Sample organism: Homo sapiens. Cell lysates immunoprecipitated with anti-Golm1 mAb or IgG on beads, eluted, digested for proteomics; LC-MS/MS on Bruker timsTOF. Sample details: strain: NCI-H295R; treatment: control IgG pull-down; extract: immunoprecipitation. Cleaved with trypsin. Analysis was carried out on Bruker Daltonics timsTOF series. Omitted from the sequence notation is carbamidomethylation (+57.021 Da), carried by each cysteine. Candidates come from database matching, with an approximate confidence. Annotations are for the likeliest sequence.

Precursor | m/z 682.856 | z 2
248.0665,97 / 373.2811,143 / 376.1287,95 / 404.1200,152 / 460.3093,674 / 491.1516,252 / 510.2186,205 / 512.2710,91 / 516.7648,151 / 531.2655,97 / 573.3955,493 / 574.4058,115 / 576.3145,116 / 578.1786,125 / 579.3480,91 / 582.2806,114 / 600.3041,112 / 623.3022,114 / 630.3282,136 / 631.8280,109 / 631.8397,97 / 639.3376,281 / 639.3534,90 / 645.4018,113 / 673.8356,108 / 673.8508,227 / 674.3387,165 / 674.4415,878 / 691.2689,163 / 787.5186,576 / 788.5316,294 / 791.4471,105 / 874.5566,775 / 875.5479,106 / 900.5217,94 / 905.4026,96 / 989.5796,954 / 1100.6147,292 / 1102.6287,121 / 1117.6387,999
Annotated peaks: 373.2811: y(3)+ +LLK | 460.3093: y(4)+ +S | 573.3955: y(5)+ +L | 674.4415: y(6)+ +T | 787.5186: y(7)+ +L | 874.5566: y(8)+ +S | 989.5796: y(9)+ +D | 1117.6387: y(10)+ +Q | 639.3376: y(11)++ +C | 248.0665: b(2)+ +SC | 376.1287: b(3)+ +Q | 491.1516: b(4)+ +D | 578.1786: b(5)+ +S | 691.2689: b(6)+ +L | 905.4026: b(8)+ +TL | 1100.6147: y(10)-NH3+ | 630.3282: y(11)-H2O++ | 673.8508: precursor-H2O++ | 674.3387: precursor-NH3++ | 404.1200: int. CQD
Plausible peptides:
1. SCQDSLTLSLLK | confident
Modifications: only the fixed ones; Monoisotopic mass: 1363.7017 Da; Intensity explained: 76%; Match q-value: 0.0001; Protein: Disks large homolog 5 (DLG5, Q8TDM6); Protein's organism: Homo sapiens; Precursor neutral mass: 1363.697 Da